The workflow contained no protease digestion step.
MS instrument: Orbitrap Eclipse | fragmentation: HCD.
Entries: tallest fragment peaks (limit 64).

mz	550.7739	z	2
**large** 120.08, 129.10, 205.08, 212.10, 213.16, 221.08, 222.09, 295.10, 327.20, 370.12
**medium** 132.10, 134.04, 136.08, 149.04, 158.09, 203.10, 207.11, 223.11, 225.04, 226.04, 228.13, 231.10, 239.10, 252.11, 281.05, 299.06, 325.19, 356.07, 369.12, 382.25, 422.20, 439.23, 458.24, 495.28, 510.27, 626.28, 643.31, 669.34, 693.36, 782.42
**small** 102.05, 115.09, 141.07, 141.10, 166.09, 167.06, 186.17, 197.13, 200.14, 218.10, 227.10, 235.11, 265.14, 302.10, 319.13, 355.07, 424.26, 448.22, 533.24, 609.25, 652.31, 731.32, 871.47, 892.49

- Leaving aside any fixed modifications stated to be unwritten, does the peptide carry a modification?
  None to report.

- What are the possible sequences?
  VLNMPNLNAD (very strong)

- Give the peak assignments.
  y1 at 134.04; y2 at 205.08; y3 at 319.13; y6 at 643.31; b2 at 213.16; b3 at 327.20; b4 at 458.24; b6 at 669.34; b7 at 782.42; y3-17 at 302.10; y6-17 at 626.28; b6-17 at 652.31; int(PNL) at 325.19; int(PNLN) at 439.23; int(PNLNA) at 510.27